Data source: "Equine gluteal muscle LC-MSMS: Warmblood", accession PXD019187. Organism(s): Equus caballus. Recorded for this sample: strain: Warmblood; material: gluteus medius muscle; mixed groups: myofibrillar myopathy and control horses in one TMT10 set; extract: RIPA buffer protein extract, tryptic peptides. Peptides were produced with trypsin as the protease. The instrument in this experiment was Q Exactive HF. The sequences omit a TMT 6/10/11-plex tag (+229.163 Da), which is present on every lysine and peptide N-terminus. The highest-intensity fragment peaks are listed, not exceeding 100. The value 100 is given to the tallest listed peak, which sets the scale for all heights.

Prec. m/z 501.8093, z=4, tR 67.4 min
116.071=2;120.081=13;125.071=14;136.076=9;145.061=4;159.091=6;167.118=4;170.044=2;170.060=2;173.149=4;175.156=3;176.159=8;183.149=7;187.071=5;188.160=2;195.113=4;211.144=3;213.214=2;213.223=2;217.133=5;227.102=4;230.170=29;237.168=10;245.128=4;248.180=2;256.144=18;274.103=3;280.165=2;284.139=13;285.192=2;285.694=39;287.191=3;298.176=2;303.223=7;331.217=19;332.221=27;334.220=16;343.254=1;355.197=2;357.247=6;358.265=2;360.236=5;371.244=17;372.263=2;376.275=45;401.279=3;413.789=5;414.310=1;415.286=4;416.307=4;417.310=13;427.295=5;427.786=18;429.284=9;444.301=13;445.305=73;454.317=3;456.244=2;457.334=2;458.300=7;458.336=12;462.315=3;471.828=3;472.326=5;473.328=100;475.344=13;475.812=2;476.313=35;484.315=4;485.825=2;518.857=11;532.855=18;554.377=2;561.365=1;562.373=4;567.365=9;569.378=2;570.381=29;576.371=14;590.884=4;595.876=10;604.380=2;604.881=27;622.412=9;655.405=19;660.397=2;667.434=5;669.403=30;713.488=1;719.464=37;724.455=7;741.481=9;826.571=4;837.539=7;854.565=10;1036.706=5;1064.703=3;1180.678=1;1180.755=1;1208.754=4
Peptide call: LRLEIPISGEPPPK (99%)
Elemental formula: C87[13C]8H160N20[15N]2O24
Calculated mass: 2003.2185 Da
Precursor mass error: -5.2 ppm
Explained intensity: 54%
Bonds covered: 11 of 13
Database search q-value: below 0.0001
Measured neutral mass: 2003.208 Da
Assigned peaks: {"internal SG": 145.06, "internal PP-CO": 167.12, "internal IP-CO": 183.15, "internal GE": 187.07, "internal PP": 195.11, "internal IP": 211.14, "internal EP": 227.10, "whole tag": 230.17, "y2++": 237.17, "internal SGE": 274.10, "internal PIS-H2O": 280.17, "y3++": 285.69, "internal PIS": 298.18, "y4++": 334.22, "b1": 343.25, "internal PISG": 355.20, "y1-H2O": 358.27, "b4++": 371.24, "y1": 376.28, "b5++": 427.79, "y2": 473.33, "b6++": 476.31, "b7++": 532.86, "b8-H2O++": 567.37, "y3": 570.38, "b8++": 576.37, "b9-H2O++": 595.88, "b9++": 604.88, "b10-H2O++": 660.40, "y4": 667.43, "b10++": 669.40, "a4": 713.49, "b4-NH3": 724.46, "b4": 741.48, "a5": 826.57, "b5-NH3": 837.54, "b5": 854.57, "a7": 1036.71, "b7": 1064.70, "a9": 1180.76, "b9": 1208.75}